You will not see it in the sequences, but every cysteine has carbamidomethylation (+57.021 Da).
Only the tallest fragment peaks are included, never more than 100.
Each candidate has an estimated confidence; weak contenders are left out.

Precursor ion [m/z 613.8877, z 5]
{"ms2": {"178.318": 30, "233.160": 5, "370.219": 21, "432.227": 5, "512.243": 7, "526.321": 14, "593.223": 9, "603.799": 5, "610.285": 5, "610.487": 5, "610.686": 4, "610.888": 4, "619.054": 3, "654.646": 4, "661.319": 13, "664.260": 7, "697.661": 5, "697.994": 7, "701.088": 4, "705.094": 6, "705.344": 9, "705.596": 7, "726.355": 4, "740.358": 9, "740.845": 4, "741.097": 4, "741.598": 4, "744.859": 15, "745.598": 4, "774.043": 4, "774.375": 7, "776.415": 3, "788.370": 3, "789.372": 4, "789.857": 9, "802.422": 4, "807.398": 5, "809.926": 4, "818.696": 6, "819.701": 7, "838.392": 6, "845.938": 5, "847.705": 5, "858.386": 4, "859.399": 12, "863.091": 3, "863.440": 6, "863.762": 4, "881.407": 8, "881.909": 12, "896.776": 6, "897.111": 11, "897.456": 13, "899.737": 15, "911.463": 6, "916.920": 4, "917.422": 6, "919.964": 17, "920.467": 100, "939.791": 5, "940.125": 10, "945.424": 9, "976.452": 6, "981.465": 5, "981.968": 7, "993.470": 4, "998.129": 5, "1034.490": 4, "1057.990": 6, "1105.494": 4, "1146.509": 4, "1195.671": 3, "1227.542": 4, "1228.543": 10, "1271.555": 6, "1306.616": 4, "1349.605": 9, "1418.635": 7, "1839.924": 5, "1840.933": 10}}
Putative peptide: KSHRSYSCQVTHEGSTVEKTVAPTECS
Probability correct: 99%
Modified residues: only the fixed ones; Formula: C125H201N39O47S2; Precursor error: +1.4 ppm; Cleavages seen: 20 of 26; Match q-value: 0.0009
Ion assignments: 233.160 = c2, 370.219 = c3, 432.227 = c7^2, 512.243 = c8^2, 526.321 = c4, 593.223 = y5, 610.285 = p-H2O^5, 610.487 = p-NH3^5, 610.686 = p-NH3^5 13C, 610.888 = p-NH3^5 13C2, 654.646 = c17^3, 661.319 = y12^2, 664.260 = y6, 697.661 = c18^3, 697.994 = c18^3 13C, 740.358 = c19^3, 744.859 = c12^2, 774.043 = c20^3, 774.375 = c20^3 13C, 776.415 = c6, 789.857 = z15^2, 818.696 = z22^3, 847.705 = z23^3, 858.386 = z16^2, 863.091 = c23^3, 863.440 = c7, 881.407 = c15^2, 881.909 = c15^2 13C, 896.776 = c24^3, 897.111 = c24^3 13C, 899.737 = z24^3, 916.920 = y17^2, 917.422 = y17^2 13C, 939.791 = c25^3, 940.125 = c25^3 13C, 945.424 = z25^3, 976.452 = z9, 981.465 = c17^2, 981.968 = c17^2 13C, 1105.494 = z10, 1227.542 = z22^2, 1306.616 = z12+H

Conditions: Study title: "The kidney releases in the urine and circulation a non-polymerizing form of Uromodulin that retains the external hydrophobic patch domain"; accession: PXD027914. Organism(s): Homo sapiens. Conditions of this sample: method: Orbitrap Fusion Lumos, chymotrypsin digest, EThcD. Proteolytic enzyme: chymotrypsin. Fragmentation technique: EThcD.